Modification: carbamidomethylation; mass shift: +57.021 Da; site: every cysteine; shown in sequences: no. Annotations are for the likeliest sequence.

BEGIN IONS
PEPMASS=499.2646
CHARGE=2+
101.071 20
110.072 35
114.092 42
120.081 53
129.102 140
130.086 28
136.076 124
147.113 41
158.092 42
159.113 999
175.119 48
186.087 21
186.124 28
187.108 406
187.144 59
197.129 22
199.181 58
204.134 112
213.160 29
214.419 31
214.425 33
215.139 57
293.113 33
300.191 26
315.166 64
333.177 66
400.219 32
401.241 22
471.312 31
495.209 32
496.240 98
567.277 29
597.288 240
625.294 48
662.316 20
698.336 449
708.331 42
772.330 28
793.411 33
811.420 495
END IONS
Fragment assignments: y1+ = 147.113, y2+ = 204.134, y3+ = 333.177, y4+ = 496.240, y5+ = 597.288, y6+ = 698.336, y7+ = 811.420, b2+ = 187.108, b3+ = 300.191, b4+ = 401.241, y1-H2O+ = 129.102, y1-NH3+ = 130.086, y2-H2O+ = 186.124, y3-H2O+ = 315.166, y7-H2O+ = 793.411, a2+ = 159.113, int(IT-CO) = 187.144, int(IT-H2O) = 197.129, int(VI) = 213.160, int(IT) = 215.139, int(YE) = 293.113, int(TTYE) = 495.209, imm(Y) = 136.076
Top candidate: SVITTYEGK (high)
Calculated mass: 996.5128 Da
Mass error: +1.9 ppm
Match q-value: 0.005
Neutral mass: 996.515 Da
Order taken from the database: S1-V2

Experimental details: The specimen is from Nicotiana benthamiana. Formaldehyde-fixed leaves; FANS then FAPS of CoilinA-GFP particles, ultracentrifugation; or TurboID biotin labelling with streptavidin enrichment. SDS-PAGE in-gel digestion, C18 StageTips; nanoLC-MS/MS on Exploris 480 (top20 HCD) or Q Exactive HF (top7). Sample conditions: material: leaf; extract: streptavidin-enriched biotinylated proteins; treatment: biotin labelling; method: Q Exactive HF, top7; pooled peak list. The enzyme used for digestion was trypsin. Peaks come from MaxQuant's processed lists, in which most multiply charged fragments are given as 1+.